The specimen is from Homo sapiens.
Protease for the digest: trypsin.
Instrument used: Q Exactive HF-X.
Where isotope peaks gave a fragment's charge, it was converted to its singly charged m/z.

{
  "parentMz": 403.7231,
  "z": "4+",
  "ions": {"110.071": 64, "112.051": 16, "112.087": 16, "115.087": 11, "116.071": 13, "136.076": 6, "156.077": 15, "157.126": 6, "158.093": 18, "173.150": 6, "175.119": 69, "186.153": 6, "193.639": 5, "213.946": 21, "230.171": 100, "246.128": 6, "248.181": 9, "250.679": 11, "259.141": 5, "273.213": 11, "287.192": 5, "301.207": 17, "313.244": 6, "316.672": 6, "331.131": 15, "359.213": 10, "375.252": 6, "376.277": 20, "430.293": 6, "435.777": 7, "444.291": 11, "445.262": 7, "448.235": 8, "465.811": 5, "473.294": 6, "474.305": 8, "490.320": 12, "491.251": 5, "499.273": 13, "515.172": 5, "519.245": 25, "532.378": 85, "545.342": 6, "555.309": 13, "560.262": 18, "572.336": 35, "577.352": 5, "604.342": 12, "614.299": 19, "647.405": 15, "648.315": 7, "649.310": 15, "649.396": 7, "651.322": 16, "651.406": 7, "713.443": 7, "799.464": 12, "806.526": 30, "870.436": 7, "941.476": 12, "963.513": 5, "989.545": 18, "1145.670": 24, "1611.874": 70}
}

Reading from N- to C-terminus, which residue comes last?
Arginine, R.

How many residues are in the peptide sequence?
Peptide length = 12 residues.

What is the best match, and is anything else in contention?
(+229.16)-RADVAGPRPC(+57.02)QR (99%)

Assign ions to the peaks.
112.087 imm R-NH3 | 158.093 y1-NH3+ | 175.119 y1+ | 193.639 b1++ | 230.171 intact tag | 555.309 b3-NH3+ | 560.262 y4+ | 572.336 b3+ | 799.464 b6+ | 870.436 y7+ | 941.476 y8+ | 1611.874 parent+

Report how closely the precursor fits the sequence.
The deviation from the calculated m/z of 403.7229 is +0.4 ppm.

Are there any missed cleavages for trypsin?
Missed after R1; count 1.

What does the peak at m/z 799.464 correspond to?
You are looking at b6+ at m/z 799.464, which corresponds to the first 6 residues (RADVAG), charge 1+.